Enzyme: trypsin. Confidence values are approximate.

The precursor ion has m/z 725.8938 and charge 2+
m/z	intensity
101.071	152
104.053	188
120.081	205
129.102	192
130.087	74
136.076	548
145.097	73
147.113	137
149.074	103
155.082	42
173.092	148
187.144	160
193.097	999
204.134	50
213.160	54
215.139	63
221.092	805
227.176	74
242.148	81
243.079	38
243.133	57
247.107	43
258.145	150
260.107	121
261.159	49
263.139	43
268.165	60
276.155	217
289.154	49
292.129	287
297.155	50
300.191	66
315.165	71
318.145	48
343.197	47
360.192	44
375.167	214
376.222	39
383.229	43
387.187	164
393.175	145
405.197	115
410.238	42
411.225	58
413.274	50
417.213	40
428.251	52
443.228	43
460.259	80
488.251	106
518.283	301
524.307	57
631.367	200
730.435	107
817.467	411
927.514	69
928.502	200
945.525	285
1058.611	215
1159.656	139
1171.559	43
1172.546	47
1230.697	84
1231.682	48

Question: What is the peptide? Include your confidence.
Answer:
  GYATLQSVILEEK (confident)

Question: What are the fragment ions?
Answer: 193.10 (a2), 221.09 (b2), 136.08 (imm Y), 817.47 (y7), 518.28 (y4), 292.13 (b3), 945.53 (y8), 276.16 (y2), 1058.61 (y9), 375.17 (b4-H2O), 928.50 (y8-NH3), 631.37 (y5), 129.10 (y1-H2O), 387.19 (y3-H2O), 187.14 (int TL-CO), 101.07 (imm Q), 258.15 (y2-H2O), 173.09 (int AT), 393.18 (b4), 1159.66 (y10), 147.11 (y1), 405.20 (y3), 730.44 (y6), 488.25 (b5-H2O), 1230.70 (y11), 242.15 (int LQ), 130.09 (y1-NH3), 227.18 (int IL), 145.10 (int AT-CO), 315.17 (int QSV), 927.51 (y8-H2O), 300.19 (int SVI), 215.14 (int TL), 243.13 (int LE), 213.16 (int VI), 428.25 (int LQSV), 297.16 (int QSV-H2O), 413.27 (int SVIL), 1231.68 (y11 iso1), 343.20 (int TLQ), 155.08 (int AT-H2O)

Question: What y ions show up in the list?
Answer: y1, y2, y3, y4, y5, y6, y7, y8, y9, y10 and y11.

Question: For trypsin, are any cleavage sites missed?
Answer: No, none.

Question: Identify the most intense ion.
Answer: m/z 193.097 is labelled a2, which refers to the first 2 residues (GY), charge 1+, minus CO.

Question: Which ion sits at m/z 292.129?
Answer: The m/z 292.129 peak is b3, meaning the first 3 residues (GYA), charge 1+.